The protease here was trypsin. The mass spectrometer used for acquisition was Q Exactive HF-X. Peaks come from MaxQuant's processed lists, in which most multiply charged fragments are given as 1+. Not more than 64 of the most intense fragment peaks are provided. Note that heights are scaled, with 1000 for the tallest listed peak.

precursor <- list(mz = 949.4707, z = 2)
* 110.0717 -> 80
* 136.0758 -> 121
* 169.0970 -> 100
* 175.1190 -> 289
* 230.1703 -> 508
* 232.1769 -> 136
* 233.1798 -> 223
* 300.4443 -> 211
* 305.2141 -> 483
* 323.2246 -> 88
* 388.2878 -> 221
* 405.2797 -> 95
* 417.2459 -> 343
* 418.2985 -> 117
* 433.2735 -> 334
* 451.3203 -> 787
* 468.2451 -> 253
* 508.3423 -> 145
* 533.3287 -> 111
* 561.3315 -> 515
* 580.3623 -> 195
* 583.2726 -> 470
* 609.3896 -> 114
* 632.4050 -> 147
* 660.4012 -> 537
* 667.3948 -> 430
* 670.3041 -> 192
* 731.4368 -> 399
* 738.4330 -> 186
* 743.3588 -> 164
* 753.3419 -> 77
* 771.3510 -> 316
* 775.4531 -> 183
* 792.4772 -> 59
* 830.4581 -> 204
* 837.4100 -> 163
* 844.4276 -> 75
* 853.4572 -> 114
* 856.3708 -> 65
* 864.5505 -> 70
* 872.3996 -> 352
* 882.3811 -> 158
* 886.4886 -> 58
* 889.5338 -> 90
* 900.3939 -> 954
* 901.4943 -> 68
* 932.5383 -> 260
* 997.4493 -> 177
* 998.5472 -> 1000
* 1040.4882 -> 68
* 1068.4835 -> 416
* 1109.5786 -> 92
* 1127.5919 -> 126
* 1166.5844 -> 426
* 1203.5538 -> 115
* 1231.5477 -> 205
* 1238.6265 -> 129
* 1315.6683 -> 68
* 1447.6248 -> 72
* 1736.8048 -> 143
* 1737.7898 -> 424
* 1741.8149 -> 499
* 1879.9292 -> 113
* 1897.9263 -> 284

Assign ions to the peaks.
998.5472  y6
900.3939  b5
451.3203  y1
305.2141  cleaved tag
583.2726  b2
667.3948  y3
1068.4835  b7
872.3996  a5
771.3510  b4
1897.9263  precursor
468.2451  b1
1231.5477  b8
830.4581  y4
580.3623  y2
670.3041  b3
997.4493  b6
743.3588  a4
882.3811  b5-H2O
1127.5919  y7
136.0758  Imm-Y
1203.5538  a8
169.0970  int(PA)
1109.5786  y7-H2O
753.3419  b4-H2O
1447.6248  b10
1040.4882  a7
1315.6683  y9
901.4943  y5

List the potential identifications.
(tmtpro)-M(diox)DSTEPAYSEK(tmtpro) (prob. 90%)

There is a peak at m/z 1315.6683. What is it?
m/z 1315.6683 is y9: the last 9 residues (STEPAYSEK), charge 1+.

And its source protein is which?
Elongation factor 1-alpha 2 (EEF1A2, Q05639), residues 155 to 165.